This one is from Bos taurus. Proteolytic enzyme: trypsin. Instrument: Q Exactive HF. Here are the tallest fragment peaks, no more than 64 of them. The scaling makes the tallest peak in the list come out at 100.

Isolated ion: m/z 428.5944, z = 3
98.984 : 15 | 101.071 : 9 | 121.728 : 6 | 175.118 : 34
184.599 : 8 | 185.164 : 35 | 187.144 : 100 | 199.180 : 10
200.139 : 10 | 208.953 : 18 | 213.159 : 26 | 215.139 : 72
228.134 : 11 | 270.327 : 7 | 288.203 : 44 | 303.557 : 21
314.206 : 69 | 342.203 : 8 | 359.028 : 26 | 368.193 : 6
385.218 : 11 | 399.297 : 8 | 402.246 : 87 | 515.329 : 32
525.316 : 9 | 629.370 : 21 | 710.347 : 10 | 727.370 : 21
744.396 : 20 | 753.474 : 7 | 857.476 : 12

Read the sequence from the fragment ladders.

The precursor sits at m/z 428.5944 with charge 3+, so the neutral mass is 1282.761 Da.

Starting from water plus a proton (19.018), the y series reads from the C-terminus:
y1 175.118: +156.100 = R
y2 288.203: +113.085 = L/I
y3 402.246: +114.043 = N
y4 515.329: +113.083 = L/I
y5 629.370: +114.041 = N
y6 744.396: +115.026 = D
y7 857.476: +113.080 = L/I
Interval from the last y ion to the full peptide (MH+): 426.29 = residues not identified by this step

The b ions, taken from the N-terminus, build up from a proton (1.007):
b2 215.139: +214.132 = a gap (could be L/I + T, in either order)
b3 314.206: +99.067 = V

Joining the ladders at b 314.206 and y 857.476: 113.09 = L/I

What the steps support is [gap 214.132]VLLDNLNLR; they leave the rest open. Read L as L or I.

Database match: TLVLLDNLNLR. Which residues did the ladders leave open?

Gap 214.132 -> TL (214.132)
Whole peptide: calculated 1282.761 Da, measured 1282.761.

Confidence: almost certain, 99%
Peak annotations: 175.118 -> y(1), 185.164 -> internal LV-CO, 187.144 -> a(2), 200.139 -> internal NL-CO, 213.159 -> internal LV, 215.139 -> b(2), 228.134 -> internal NL, 288.203 -> y(2), 314.206 -> b(3), 342.203 -> internal LLD, 385.218 -> y(3)-NH3, 402.246 -> y(3), 515.329 -> y(4), 629.370 -> y(5), 727.370 -> y(6)-NH3, 744.396 -> y(6), 857.476 -> y(7)